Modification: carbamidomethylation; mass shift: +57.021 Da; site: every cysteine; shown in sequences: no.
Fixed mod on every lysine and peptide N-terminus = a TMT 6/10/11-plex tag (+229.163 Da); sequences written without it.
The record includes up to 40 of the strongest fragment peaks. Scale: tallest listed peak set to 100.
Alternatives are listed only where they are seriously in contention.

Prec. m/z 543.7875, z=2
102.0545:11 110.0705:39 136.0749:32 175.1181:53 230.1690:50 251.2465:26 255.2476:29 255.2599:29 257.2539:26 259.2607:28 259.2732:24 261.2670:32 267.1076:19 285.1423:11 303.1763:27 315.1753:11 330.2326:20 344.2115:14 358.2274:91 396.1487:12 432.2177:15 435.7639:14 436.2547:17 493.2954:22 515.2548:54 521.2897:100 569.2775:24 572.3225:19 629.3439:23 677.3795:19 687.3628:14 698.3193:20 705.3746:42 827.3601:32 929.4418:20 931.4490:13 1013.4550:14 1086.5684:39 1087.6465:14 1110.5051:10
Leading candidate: NIDGPADR
ID confidence: 90%
Mods: only the fixed ones
Elemental formula: C42[13C]4H76N13[15N]O16
Share of listed intensity explained: 23%
Stretches of unproven order: I2-D3, P5-D7
Ion assignments: 175.1181 y(1)+; 230.1690 tag ion; 344.2115 b(1)+; 515.2548 y(5)+; 572.3225 b(3)+; 629.3439 b(4)+; 1086.5684 precursor+

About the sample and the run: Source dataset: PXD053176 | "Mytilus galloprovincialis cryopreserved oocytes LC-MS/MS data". The sample was taken from Mytilus galloprovincialis. Sample details: material: oocytes; multiplexed conditions: seawater control, DMSO 1.5 M, ethylene glycol 1.5 M, each cryoprotectant with flash freezing or monitored slow freezing; fraction: 1. Digested with trypsin. Recorded on LTQ Orbitrap Elite.